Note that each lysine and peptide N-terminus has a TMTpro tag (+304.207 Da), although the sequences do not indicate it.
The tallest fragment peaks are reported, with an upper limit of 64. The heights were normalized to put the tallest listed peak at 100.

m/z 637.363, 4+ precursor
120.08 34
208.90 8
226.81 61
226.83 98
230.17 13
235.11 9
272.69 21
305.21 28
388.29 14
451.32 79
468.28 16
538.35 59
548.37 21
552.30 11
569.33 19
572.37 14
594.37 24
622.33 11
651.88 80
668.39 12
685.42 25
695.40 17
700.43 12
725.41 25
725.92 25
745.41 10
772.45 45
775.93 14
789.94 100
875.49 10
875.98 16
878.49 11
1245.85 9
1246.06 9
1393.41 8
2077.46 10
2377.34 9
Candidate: YTVSKDFEPVSFSK, probability 99%
Modified residues: only the fixed ones
Chemical formula: C100[13C]21H187N19[15N]6O33
Calculated mass: 2545.4250 Da
Explained intensity: 61%
Bond coverage: 11 of 13
Taxon: Bdellovibrio bacteriovorus
Order not shown by the fragments: S4-K5, P9-V10
Assignments:
120.08 34 [immonium F]
208.90 8 [n/a]
226.81 61 [n/a]
226.83 98 [n/a]
230.17 13 [n/a]
235.11 9 [SF internal]
272.69 21 [n/a]
305.21 28 [whole tag]
388.29 14 [n/a]
451.32 79 [y1]
468.28 16 [b1]
538.35 59 [y2]
548.37 21 [n/a]
552.30 11 [n/a]
569.33 19 [b2]
572.37 14 [n/a]
594.37 24 [b5++]
622.33 11 [n/a]
651.88 80 [b6++]
668.39 12 [b3]
685.42 25 [y3]
695.40 17 [KDF internal]
700.43 12 [n/a]
725.41 25 [b7++]
725.92 25 [b7++ isotope]
745.41 10 [n/a]
772.45 45 [y4]
775.93 14 [n/a]
789.94 100 [b8++]
875.49 10 [n/a]
875.98 16 [n/a]
878.49 11 [n/a]
1245.85 9 [n/a]
1246.06 9 [n/a]
1393.41 8 [n/a]
2077.46 10 [n/a]
2377.34 9 [n/a]

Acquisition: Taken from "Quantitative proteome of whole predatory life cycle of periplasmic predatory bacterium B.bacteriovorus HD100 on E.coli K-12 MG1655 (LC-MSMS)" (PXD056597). Sample source (organism): Bdellovibrio bacteriovorus HD100. Proteolysis: trypsin. Spectra from Orbitrap Fusion Lumos.